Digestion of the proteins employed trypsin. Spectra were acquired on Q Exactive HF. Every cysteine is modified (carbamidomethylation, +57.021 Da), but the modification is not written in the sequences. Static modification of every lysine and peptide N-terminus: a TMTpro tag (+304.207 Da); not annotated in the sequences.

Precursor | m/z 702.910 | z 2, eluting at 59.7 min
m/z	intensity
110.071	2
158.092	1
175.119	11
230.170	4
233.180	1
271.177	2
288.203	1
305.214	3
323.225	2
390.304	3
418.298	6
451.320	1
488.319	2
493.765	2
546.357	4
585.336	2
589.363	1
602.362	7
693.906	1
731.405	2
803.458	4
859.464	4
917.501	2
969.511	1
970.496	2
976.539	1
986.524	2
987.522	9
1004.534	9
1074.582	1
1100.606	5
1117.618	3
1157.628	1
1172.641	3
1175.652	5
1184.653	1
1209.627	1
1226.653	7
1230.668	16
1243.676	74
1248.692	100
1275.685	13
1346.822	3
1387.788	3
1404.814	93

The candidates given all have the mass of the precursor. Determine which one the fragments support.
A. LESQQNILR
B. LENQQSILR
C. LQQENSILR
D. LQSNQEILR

Option C. Matched ions (b and y): 6 for A, 8 for B, 13 for C and 8 for D.

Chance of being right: 99%
Ions assigned: 158.092 = y1-NH3; 175.119 = y1; 271.177 = y2-NH3; 288.203 = y2; 305.214 = cleaved tag; 390.304 = a1; 418.298 = b1; 488.319 = y4; 546.357 = b2; 585.336 = y5-NH3; 602.362 = y5; 693.906 = precursor-H2O 2+; 731.405 = y6; 803.458 = b4; 859.464 = y7; 917.501 = b5; 969.511 = y8-H2O; 970.496 = y8-NH3; 976.539 = a6; 986.524 = b6-H2O; 987.522 = y8; 1004.534 = b6; 1117.618 = b7; 1404.814 = precursor